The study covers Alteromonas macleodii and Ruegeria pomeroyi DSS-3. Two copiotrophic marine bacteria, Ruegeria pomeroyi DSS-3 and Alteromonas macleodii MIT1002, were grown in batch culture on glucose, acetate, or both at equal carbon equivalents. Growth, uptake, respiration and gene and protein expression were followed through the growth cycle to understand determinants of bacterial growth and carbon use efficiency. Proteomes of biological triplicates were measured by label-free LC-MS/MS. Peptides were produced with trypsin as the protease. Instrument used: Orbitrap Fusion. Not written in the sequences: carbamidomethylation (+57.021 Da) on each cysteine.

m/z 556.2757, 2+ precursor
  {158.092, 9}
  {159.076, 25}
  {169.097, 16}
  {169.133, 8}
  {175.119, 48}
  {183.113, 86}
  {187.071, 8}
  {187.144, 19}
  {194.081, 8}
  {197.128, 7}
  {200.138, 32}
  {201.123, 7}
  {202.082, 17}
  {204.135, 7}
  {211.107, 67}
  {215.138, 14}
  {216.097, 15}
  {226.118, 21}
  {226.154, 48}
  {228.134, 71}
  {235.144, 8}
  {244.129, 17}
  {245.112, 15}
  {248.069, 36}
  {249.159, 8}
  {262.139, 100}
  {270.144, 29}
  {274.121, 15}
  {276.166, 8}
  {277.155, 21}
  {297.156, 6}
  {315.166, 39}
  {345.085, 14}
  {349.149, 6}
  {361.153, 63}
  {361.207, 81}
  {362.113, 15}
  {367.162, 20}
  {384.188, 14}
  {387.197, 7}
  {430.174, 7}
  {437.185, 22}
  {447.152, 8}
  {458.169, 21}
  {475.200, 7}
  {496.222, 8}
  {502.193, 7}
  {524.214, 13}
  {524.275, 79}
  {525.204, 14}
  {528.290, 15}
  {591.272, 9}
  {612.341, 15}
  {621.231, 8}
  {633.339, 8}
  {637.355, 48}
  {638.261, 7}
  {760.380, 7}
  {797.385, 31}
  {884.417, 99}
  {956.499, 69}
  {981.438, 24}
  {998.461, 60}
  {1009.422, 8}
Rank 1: LNSCLYVDK
Confidence: high, 99%
Theoretical neutral mass: 1110.5379 Da | Error: -1.0 ppm | Matched intensity: 61% | Cleavages seen: 7 of 8 | Protein: DNA polymerase III subunit alpha (dnaE, Q5LVP4) | Species: Ruegeria pomeroyi | Residues the ladder does not order: D8-K9
Fragment annotation:
  {158.092, 9} = ?
  {159.076, 25} = ?
  {169.097, 16} = ?
  {169.133, 8} = ?
  {175.119, 48} = ?
  {183.113, 86} = ?
  {187.071, 8} = ?
  {187.144, 19} = ?
  {194.081, 8} = ?
  {197.128, 7} = ?
  {200.138, 32} = a2
  {201.123, 7} = ?
  {202.082, 17} = int NS
  {204.135, 7} = ?
  {211.107, 67} = b2-NH3
  {215.138, 14} = ?
  {216.097, 15} = ?
  {226.118, 21} = ?
  {226.154, 48} = ?
  {228.134, 71} = b2
  {235.144, 8} = ?
  {244.129, 17} = y2-H2O
  {245.112, 15} = y2-NH3
  {248.069, 36} = int SC
  {249.159, 8} = int LY-CO
  {262.139, 100} = y2
  {270.144, 29} = ?
  {274.121, 15} = int CL
  {276.166, 8} = ?
  {277.155, 21} = int LY
  {297.156, 6} = b3-H2O
  {315.166, 39} = b3
  {345.085, 14} = ?
  {349.149, 6} = ?
  {361.153, 63} = int SCL
  {361.207, 81} = y3
  {362.113, 15} = int NSC
  {367.162, 20} = ?
  {384.188, 14} = ?
  {387.197, 7} = ?
  {430.174, 7} = ?
  {437.185, 22} = int CLY
  {447.152, 8} = ?
  {458.169, 21} = b4-NH3
  {475.200, 7} = b4
  {496.222, 8} = ?
  {502.193, 7} = ?
  {524.214, 13} = int SCLY
  {524.275, 79} = y4
  {525.204, 14} = ?
  {528.290, 15} = ?
  {591.272, 9} = ?
  {612.341, 15} = ?
  {621.231, 8} = ?
  {633.339, 8} = ?
  {637.355, 48} = y5
  {638.261, 7} = ?
  {760.380, 7} = ?
  {797.385, 31} = y6
  {884.417, 99} = y7
  {956.499, 69} = ?
  {981.438, 24} = y8-NH3
  {998.461, 60} = y8
  {1009.422, 8} = ?